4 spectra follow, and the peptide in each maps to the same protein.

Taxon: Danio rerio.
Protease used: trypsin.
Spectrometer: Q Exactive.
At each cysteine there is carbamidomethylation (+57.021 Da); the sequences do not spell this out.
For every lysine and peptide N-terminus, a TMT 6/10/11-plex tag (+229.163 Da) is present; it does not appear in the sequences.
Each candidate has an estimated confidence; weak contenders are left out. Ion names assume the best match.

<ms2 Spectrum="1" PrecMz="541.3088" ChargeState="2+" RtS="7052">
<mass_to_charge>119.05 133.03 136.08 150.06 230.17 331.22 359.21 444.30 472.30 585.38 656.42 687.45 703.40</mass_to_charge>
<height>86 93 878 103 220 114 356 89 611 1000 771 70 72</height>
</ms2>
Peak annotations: 150.06 y(1), 359.21 b(1), 472.30 b(2), 585.38 b(3), 656.42 b(4), 331.22 a(1), 444.30 a(2), 136.08 imm. Y, 230.17 whole tag
Peptide call: ELLAYIM
Estimated confidence: 0.98

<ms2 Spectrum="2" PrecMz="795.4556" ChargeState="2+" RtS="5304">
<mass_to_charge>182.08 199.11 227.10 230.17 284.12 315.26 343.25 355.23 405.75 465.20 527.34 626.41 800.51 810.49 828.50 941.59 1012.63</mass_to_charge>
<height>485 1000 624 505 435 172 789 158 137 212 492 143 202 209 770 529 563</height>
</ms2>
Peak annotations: 182.08 y(1), 465.20 y(4), 343.25 b(1), 527.34 b(3), 626.41 b(4), 828.50 b(6), 941.59 b(7), 1012.63 b(8), 810.49 b(6)-H2O, 315.26 a(1), 800.51 a(6), 199.11 int(PE-CO), 227.10 int(PE), 284.12 int(PEG), 230.17 whole tag
Peptide call: LPSVTTIAIPEGY
Estimated confidence: 0.90

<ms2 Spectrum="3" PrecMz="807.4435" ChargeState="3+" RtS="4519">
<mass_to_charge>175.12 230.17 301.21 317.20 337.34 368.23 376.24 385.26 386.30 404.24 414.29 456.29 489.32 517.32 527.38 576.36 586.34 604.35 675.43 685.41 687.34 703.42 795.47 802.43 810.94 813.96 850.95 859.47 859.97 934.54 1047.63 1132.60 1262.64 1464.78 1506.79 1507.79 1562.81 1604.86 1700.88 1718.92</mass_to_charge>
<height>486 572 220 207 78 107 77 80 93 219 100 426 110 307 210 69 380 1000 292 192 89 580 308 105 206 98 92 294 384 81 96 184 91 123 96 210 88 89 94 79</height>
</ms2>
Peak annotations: 175.12 y(1), 385.26 y(3), 456.29 y(4), 795.47 y(7), 810.94 y(14)++, 859.47 y(15)++, 317.20 b(1), 404.24 b(2), 517.32 b(3), 604.35 b(4), 703.42 b(5), 368.23 y(3)-NH3, 934.54 y(8)-NH3, 1047.63 y(9)-NH3, 1506.79 y(13)-NH3, 802.43 y(14)-NH3++, 850.95 y(15)-NH3++, 586.34 b(4)-H2O, 685.41 b(5)-H2O, 376.24 a(2), 489.32 a(3), 576.36 a(4), 675.43 a(5), 230.17 whole tag, 859.97 y(15)++ isotope
Peptide call: SSLSVPPPACMLRPLEAPLR
Estimated confidence: 0.99

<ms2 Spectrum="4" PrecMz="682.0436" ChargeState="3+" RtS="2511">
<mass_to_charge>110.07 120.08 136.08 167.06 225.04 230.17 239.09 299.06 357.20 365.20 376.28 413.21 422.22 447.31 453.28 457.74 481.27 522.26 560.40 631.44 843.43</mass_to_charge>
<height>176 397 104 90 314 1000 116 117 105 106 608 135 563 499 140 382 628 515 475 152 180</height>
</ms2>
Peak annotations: 376.28 y(1), 447.31 y(2), 560.40 y(3), 631.44 y(4), 481.27 b(3), 365.20 b(5)++, 843.43 b(6), 422.22 b(6)++, 457.74 b(7)++, 522.26 b(8)++, 413.21 b(6)-H2O++, 453.28 a(3), 110.07 imm. H, 120.08 imm. F, 230.17 whole tag
Peptide call: GGHFTNAEIEQALAK
Estimated confidence: 0.99

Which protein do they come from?
Alanine--glyoxylate aminotransferase (agxtb, Q6PHK4).

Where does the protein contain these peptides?
SSLSVPPPACMLRPLEAPLR (34-53), GGHFTNAEIEQALAK (161-175), LPSVTTIAIPEGY (349-361), ELLAYIM (365-371).

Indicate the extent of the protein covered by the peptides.
A total of 55 of 423 residues (13%).